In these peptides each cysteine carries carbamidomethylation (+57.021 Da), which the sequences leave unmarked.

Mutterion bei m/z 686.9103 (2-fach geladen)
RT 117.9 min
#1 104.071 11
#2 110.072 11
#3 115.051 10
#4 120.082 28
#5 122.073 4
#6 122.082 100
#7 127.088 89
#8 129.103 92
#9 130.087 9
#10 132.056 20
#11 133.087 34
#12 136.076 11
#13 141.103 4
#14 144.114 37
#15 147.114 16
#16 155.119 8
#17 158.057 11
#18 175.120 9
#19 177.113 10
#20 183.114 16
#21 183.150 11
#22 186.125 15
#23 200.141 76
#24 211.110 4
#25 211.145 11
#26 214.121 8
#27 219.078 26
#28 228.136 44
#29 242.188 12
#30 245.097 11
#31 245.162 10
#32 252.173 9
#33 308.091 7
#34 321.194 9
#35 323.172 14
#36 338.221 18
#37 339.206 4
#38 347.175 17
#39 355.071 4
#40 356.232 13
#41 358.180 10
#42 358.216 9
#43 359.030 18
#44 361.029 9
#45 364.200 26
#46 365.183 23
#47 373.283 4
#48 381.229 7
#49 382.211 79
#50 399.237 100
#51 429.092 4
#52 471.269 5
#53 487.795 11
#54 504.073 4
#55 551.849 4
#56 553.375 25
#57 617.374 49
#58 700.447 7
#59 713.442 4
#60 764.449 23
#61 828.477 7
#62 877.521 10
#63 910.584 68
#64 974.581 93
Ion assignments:
399.237: b3
974.581: y8
129.103: y1-H2O
382.211: b3-NH3
200.141: a2
910.584: y8-CH4SO
617.374: y5
228.136: b2
120.082: imm(F)
553.375: y5-CH4SO
764.449: y6
147.114: y1
242.188: y2-H2O
487.795: y8++
877.521: y7
358.180: int PM[+15.9949]L
130.087: y1-NH3
358.216: int PLF
700.447: y6-CH4SO
381.229: b3-H2O
471.269: int PM[+15.9949]LL
211.110: b2-NH3
373.283: y3
Best hit: NLK[+43.0058]PLFPM[+15.9949]LLK
Posterior probability: 0.90
Mods: carbamylation on K3 and oxidation on M8
Monoisotopic mass: 1371.7948 Da
Matched intensity: 54%
Bonds covered: 7 of 10
Precursor neutral mass: 1371.806 Da
Order taken from the database: N1-L2, P7-M8

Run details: Organisms in this study: Ixodes scapularis and Oryctolagus cuniculus. The study identifies proteins forming the inner core layer of Ixodes scapularis attachment cement, aiming to find targets whose disruption would prevent tick feeding. Cement was isolated by laser-capture microdissection from cryosections of rabbit skin biopsies at sites where adult female ticks had been attached for 6 h or 24 h, and proteins were identified by LC-MS/MS, with unfed tick mouthparts used for comparison. Experimental condition: extract: urea protein extract, trypsin digest. Digest: trypsin. The data come from Q Exactive HF.